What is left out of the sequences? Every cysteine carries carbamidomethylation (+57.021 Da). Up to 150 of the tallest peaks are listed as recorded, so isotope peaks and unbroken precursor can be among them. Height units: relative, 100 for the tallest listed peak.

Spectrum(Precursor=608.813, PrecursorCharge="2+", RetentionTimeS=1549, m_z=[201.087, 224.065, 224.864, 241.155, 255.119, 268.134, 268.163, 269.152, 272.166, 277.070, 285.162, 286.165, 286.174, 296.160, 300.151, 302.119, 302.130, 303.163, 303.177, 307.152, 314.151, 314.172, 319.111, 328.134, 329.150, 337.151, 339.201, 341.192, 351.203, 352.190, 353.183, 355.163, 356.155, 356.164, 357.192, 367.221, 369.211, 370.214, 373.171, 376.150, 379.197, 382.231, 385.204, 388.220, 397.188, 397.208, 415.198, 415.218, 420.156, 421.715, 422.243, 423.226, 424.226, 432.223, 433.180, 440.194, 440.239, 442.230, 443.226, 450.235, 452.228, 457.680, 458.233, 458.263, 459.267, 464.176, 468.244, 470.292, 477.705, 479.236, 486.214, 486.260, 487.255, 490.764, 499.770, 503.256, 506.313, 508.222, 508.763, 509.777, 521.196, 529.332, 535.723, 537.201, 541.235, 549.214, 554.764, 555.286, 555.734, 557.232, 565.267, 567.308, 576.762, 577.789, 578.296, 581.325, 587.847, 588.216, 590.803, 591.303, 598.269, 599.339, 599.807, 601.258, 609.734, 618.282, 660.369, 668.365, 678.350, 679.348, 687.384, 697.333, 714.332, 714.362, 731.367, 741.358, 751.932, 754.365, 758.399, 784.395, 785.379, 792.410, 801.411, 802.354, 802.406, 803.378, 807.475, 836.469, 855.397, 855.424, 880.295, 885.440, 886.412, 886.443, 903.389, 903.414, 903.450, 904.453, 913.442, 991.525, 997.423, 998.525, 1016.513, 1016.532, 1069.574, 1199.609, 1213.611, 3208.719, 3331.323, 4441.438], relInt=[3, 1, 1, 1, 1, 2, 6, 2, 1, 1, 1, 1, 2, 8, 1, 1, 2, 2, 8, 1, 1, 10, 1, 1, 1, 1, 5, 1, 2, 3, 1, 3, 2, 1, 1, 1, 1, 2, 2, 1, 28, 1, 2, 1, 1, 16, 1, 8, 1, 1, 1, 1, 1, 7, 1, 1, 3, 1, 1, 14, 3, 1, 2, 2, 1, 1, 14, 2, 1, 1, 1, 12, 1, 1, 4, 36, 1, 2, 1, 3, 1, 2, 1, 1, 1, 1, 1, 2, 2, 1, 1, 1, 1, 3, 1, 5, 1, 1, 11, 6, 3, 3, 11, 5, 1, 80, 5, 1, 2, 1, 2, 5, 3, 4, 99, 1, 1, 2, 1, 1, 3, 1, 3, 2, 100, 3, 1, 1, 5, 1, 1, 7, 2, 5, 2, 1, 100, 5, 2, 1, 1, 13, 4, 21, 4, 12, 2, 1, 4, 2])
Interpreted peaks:
y2 303.177
y3 432.223
y4 503.256
y5 618.282
y6 731.367
y7 802.406
y8 903.450
y8(2+) 452.228
y9 1016.532
y9(2+) 508.763
b2 201.087
b3 314.172
b4 415.218
b5 486.260
b6 599.339
b7 714.362
y3-NH3 415.198
y5-NH3 601.258
y6-NH3 714.332
y7-H2O 784.395
y7-NH3 785.379
y8-H2O 885.440
y8-NH3 886.412
y8-H2O(2+) 443.226
y9-H2O 998.525
y9-H2O(2+) 499.770
y10-H2O 1069.574
b3-H2O 296.160
b4-H2O 397.208
b5-H2O 468.244
b6-H2O 581.325
a3 286.174
a5 458.263
precursor-H2O(2+) 599.807
a5 iso1 459.267
y8-H2O iso1 886.443
y8 iso1 904.453
Match: EALTALDAEQR - confident
Backbone bonds with an ion: 8 of 10
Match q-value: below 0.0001
Order taken from the database: E1-A2, Q10-R11

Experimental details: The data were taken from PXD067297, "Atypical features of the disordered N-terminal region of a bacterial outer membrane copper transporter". The material is from Caulobacter vibrioides NA1000. The sample: strain: NA1000; medium: PYE. Peptides were produced with trypsin as the protease. MS/MS acquired on timsTOF Pro.